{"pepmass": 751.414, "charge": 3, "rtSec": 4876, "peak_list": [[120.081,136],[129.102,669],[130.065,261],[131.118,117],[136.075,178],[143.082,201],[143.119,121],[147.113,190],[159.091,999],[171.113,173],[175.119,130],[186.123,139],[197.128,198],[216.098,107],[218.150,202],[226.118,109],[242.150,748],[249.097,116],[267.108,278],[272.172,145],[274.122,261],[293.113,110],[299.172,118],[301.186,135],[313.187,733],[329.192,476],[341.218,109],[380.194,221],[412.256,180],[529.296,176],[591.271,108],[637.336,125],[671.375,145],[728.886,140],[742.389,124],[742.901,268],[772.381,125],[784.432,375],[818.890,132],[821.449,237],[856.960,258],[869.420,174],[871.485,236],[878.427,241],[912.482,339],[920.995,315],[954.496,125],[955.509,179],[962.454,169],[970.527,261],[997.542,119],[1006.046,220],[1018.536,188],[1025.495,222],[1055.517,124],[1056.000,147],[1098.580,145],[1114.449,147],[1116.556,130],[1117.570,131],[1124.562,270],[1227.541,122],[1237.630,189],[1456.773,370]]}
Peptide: AAVAVQAGKPLEVM[Oxidation]TVQLEGPK (almost certain)
Modified residues: oxidation on M14; Chemical formula: C99H170N26O31S; Calculated monoisotopic mass: 2251.2246 Da; Explained intensity: 44%; Bond coverage: 12 of 21; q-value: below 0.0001; Observed mass: 2251.220 Da
What each peak is: 242.150 b3, 313.187 b4, 129.102 y1-H2O, 784.432 y14-NH3++, 1456.773 y13, 912.482 y17-NH3++, 920.995 y17++, 970.527 y18++, 856.960 y16++, 821.449 y15++, 871.485 y8, 1006.046 y19++, 143.082 b2, 147.113 y1, 1018.536 y9, 412.256 b5, 671.375 y6, 728.886 y13++, 301.186 y3, 997.542 y19-NH3++, 299.172 int AVQ, 341.218 int VQL

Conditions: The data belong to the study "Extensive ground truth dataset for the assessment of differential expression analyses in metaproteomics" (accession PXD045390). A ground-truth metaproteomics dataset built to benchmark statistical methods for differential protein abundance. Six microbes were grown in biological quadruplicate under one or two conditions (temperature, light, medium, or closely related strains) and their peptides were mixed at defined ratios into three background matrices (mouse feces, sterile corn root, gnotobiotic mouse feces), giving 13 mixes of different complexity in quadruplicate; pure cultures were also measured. Digestion enzyme: trypsin. How were the spectra acquired? On Orbitrap Exploris 480, using HCD.